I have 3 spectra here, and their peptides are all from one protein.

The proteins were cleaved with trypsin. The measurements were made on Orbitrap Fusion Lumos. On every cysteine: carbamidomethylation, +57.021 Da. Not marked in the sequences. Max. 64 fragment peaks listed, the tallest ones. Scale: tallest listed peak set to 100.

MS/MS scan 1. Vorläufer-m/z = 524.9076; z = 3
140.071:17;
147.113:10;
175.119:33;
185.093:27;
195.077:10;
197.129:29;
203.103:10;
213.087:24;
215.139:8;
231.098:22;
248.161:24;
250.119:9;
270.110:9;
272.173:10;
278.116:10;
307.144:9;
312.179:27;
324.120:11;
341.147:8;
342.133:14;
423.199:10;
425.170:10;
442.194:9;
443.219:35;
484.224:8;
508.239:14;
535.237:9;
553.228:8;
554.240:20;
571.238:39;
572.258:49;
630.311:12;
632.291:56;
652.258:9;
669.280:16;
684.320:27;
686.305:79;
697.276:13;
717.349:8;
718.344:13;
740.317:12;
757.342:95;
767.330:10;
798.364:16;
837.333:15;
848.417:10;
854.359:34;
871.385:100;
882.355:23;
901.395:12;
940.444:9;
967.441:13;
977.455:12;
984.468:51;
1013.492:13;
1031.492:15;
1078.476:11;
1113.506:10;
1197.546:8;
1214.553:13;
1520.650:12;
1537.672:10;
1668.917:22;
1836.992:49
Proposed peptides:
1) QTETELNANEMHR: confident, 99%
Peak identities:
y1+ 175.119
int. TE-CO 203.103
b2-NH3+ 213.087
int. TE 231.098
y2+ 312.179
b3-H2O+ 341.147
b3-NH3+ 342.133
b4-H2O+ 442.194
y3+ 443.219
y8-NH3++ 484.224
b5-H2O+ 571.238
y4+ 572.258
y5-NH3+ 669.280
b6-H2O+ 684.320
y5+ 686.305
y6-NH3+ 740.317
y6+ 757.342
b7-H2O+ 798.364
y7-NH3+ 854.359
y7+ 871.385
y8-NH3+ 967.441
y8+ 984.468
y9+ 1113.506
y10+ 1214.553

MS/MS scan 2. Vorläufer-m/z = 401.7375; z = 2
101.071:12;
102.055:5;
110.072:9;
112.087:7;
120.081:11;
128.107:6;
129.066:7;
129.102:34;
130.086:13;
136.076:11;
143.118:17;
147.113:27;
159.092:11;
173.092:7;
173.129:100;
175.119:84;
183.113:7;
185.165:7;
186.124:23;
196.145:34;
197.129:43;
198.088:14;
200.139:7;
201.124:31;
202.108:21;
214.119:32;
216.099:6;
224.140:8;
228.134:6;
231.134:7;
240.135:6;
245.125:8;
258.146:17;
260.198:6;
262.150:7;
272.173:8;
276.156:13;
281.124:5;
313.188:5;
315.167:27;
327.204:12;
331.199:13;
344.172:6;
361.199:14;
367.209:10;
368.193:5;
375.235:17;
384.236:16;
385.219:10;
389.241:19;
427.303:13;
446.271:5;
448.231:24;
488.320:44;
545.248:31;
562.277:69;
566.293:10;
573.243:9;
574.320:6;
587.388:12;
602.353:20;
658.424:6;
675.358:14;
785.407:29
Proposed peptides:
1) TVNVLEK: confident, 98%
Peak identities:
imm E 102.055
y1-H2O+ 129.102
y1-NH3+ 130.086
y1+ 147.113
a2+ 173.129
b2-H2O+ 183.113
b2+ 201.124
y2-H2O+ 258.146
y2+ 276.156
int. VNV 313.188
b3+ 315.167
int. NVL 327.204
y3+ 389.241
y5+ 602.353

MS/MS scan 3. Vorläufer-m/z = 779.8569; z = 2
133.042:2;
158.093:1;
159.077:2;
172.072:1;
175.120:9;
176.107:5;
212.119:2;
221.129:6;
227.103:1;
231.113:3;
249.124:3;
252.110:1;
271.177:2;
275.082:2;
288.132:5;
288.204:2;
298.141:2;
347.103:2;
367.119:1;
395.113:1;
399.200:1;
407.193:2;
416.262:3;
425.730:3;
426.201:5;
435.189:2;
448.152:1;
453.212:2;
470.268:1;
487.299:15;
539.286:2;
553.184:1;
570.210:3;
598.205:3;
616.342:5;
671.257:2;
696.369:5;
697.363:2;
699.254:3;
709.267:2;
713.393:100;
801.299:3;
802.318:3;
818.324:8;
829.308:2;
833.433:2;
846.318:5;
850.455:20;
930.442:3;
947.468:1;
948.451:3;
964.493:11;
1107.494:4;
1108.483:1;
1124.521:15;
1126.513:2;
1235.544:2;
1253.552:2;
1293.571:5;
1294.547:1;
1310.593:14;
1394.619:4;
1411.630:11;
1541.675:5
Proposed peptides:
1) FTGECNHPEAQIR: confident, 99%
Peak identities:
imm C(cam) 133.042
y1-NH3+ 158.093
int. TG 159.077
y1+ 175.120
a2+ 221.129
int. PE 227.103
b2-H2O+ 231.113
b2+ 249.124
int. NH 252.110
y2-NH3+ 271.177
int. CN 275.082
b3-H2O+ 288.132
y2+ 288.204
int. PEA 298.141
int. GEC 347.103
a4+ 407.193
y3+ 416.262
y7++ 425.730
int. PEAQ 426.201
b4+ 435.189
int. TGEC 448.152
y4-NH3+ 470.268
y4+ 487.299
int. PEAQI 539.286
y5+ 616.342
y6-NH3+ 696.369
b6+ 709.267
y6+ 713.393
a7+ 818.324
y7-NH3+ 833.433
b7+ 846.318
y7+ 850.455
y8-NH3+ 947.468
y8+ 964.493
y9-NH3+ 1107.494
y9+ 1124.521
y11-NH3+ 1293.571
y11+ 1310.593
y12-NH3+ 1394.619
y12+ 1411.630

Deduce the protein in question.
Uncharacterized protein (g.30992, A0A1B6GH00, Cuerna arida).

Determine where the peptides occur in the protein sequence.
QTETELNANEMHR (45-57), TVNVLEK (97-103), FTGECNHPEAQIR (163-175).

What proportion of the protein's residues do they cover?
Of the 620 residues in the protein, the peptides cover 33, or 5%.